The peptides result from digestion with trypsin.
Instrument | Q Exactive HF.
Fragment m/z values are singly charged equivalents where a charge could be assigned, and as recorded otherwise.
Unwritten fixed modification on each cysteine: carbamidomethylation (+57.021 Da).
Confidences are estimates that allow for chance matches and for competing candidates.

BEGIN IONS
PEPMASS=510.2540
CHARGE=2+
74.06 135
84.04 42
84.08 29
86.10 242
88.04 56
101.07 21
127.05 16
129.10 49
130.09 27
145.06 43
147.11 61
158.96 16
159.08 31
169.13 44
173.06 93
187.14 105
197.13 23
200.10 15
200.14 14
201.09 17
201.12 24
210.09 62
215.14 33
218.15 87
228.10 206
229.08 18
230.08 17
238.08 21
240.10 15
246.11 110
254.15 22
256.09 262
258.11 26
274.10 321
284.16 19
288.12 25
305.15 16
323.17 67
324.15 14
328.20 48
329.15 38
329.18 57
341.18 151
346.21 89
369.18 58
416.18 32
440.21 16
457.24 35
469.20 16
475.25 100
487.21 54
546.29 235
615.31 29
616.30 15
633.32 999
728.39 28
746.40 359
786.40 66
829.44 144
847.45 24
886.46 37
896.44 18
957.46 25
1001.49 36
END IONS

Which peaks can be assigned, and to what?
* 74.06 = Imm-T
* 84.04 = Imm-E-H2O
* 84.08 = Imm-K-NH3
* 86.10 = Imm-L/I
* 88.04 = a1+
* 101.07 = Imm-Q
* 129.10 = y1-H2O+
* 130.09 = y1-NH3+
* 145.06 = a2+
* 147.11 = y1+
* 159.08 = int. GT
* 173.06 = b2+
* 187.14 = int. TL-CO
* 197.13 = int. TL-H2O
* 200.10 = int. QA
* 200.14 = y2-H2O+
* 201.09 = int. AE
* 201.12 = y2-NH3+
* 215.14 = int. TL
* 218.15 = y2+
* 240.10 = int. EQ-H2O
* 246.11 = a3+
* 256.09 = b3-H2O+
* 258.11 = int. EQ
* 274.10 = b3+
* 288.12 = int. SAE
* 328.20 = y3-H2O+
* 329.15 = int. AEQ
* 329.18 = y3-NH3+
* 346.21 = y3+
* 369.18 = b4-H2O+
* 416.18 = int. SAEQ
* 457.24 = y4-H2O+
* 475.25 = y4+
* 546.29 = y5+
* 615.31 = y6-H2O+
* 616.30 = y6-NH3+
* 633.32 = y6+
* 728.39 = y7-H2O+
* 746.40 = y7+
* 829.44 = y8-H2O+
* 847.45 = y8+
* 886.46 = y9-H2O+

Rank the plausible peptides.
  DGTLSAEQAK (99%)

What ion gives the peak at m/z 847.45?
Identity of m/z 847.45: y8+ - the last 8 residues (TLSAEQAK), charge 1+.

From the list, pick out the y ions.
y1, y2, y3, y4, y5, y6, y7 and y8.

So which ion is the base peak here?
The ion at m/z 633.32 is y6+, corresponding to the last 6 residues (SAEQAK), charge 1+.

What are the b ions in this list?
b2 and b3.